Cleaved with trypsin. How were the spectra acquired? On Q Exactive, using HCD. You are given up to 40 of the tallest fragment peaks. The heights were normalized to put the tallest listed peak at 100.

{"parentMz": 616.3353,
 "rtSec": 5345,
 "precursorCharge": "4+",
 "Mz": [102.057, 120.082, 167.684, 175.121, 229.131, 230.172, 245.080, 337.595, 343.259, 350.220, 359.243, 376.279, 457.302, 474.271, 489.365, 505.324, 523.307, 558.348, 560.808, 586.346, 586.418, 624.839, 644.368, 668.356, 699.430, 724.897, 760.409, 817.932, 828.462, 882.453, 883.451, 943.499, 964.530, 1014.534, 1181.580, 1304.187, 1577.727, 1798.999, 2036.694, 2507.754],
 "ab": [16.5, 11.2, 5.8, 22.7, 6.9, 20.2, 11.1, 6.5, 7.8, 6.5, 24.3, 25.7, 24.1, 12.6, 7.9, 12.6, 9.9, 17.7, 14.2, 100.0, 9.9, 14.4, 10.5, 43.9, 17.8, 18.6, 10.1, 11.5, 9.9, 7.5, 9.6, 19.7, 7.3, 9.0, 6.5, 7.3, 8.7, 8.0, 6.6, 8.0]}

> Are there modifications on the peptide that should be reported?
Yep: a TMT 6/10/11-plex tag on the N-terminus, carbamidomethylation on C11 and a TMT 6/10/11-plex tag on K12.

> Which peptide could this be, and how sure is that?
  [TMT6plex]-LNEIEDALSQC[Carbamidomethyl]K[TMT6plex]EDLAR [0.99]

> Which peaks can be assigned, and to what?
- Imm-E, 102.057
- y1, 175.121
- y2-NH3, 229.131
- intact tag, 230.172
- int. ED, 245.080
- b1, 343.259
- y3, 359.243
- b2, 457.302
- y4, 474.271
- a3, 558.348
- y7(2+), 560.808
- b3, 586.346
- y8(2+), 624.839
- y9(2+), 668.356
- b4, 699.430
- y10(2+), 724.897
- y11(2+), 760.409
- y12(2+), 817.932
- y13(2+), 882.453
- b6, 943.499
- b7, 1014.534